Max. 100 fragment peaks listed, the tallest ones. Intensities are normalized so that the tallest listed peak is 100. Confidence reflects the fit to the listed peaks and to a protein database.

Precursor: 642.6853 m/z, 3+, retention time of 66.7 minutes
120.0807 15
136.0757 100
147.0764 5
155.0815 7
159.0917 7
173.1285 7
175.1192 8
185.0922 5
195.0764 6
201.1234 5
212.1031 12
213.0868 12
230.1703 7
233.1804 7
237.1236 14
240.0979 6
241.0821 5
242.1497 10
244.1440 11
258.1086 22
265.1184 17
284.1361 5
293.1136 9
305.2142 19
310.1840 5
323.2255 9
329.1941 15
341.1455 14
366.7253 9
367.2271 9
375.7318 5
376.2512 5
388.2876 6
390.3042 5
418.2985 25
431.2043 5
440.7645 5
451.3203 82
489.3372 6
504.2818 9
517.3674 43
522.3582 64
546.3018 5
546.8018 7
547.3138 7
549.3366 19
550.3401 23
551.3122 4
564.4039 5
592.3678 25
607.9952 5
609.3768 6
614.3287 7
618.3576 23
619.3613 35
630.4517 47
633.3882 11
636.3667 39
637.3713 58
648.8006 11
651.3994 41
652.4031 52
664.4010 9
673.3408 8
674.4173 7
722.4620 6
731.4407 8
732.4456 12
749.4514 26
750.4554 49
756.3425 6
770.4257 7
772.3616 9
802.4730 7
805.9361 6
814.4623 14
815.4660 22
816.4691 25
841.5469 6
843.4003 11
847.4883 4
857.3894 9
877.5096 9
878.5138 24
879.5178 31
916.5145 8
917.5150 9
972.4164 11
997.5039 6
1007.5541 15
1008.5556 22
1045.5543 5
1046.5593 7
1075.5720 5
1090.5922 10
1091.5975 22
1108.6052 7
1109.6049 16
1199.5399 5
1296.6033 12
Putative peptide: [TMTpro]-LVIPGGIDTSTHFHQ 90%
Elemental formula: C81[13C]7H137N21[15N]2O25; Share of listed intensity explained: 15%; Cleavages seen: 11 of 14; Measured neutral mass: 1925.034 Da; Termini: one end was not made by the enzyme; Order taken from the database: S10-H12
What each peak is:
* 630.4517 = b(3)
* 517.3674 = b(2)
* 418.2985 = b(1)
* 305.2142 = intact tag
* 120.0807 = Imm-F
* 1296.6033 = y(12)
* 972.4164 = y(8)
* 648.8006 = y(12)++
* 857.3894 = y(7)
* 841.5469 = b(6)
* 756.3425 = y(6)
* 284.1361 = y(2)
* 431.2043 = y(3)
* 147.0764 = y(1)
* 1199.5399 = y(11)
* 390.3042 = a(1)

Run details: Sample species: Mus musculus. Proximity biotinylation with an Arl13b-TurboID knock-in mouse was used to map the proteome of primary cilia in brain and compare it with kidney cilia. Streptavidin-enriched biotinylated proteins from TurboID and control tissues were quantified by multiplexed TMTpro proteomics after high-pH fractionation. Sample conditions: extract: streptavidin-enriched biotinylated proteins; fraction: fraction 7. Protease used: trypsin. Method used for fragmentation: HCD.